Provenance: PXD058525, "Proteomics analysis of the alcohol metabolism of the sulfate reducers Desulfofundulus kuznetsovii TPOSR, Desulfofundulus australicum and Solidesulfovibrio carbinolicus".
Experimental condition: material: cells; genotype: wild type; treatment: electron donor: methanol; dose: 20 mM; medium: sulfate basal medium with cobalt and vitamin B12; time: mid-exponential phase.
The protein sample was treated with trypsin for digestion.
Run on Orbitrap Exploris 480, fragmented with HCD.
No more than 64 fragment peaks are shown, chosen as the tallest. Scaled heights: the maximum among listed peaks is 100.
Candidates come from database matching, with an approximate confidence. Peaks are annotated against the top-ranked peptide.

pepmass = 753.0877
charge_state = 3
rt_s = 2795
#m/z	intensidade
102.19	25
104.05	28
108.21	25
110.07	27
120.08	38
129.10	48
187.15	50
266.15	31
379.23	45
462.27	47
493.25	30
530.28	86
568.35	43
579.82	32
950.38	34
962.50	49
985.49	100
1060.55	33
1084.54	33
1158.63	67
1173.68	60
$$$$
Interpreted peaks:
* 1173.68 = y11
* 530.28 = b4
* 985.49 = b9
* 493.25 = b9++
* 1084.54 = b10
* 129.10 = y1-H2O
* 104.05 = M immonium
Proposed peptide: IREMPGVSDVPIIMVTALTSK
Probability: 0.60
Runners-up: none close
Observed mass: 2256.241 Da